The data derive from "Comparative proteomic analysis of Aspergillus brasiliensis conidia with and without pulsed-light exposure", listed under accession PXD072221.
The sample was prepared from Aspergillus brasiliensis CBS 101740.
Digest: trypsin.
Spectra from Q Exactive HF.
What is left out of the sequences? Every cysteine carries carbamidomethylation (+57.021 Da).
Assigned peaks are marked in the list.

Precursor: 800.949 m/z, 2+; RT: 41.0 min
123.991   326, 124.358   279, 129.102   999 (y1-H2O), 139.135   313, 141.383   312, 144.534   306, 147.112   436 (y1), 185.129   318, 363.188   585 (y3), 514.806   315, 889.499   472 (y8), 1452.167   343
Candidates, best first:
1. KANGEIVSINVISEK - 60%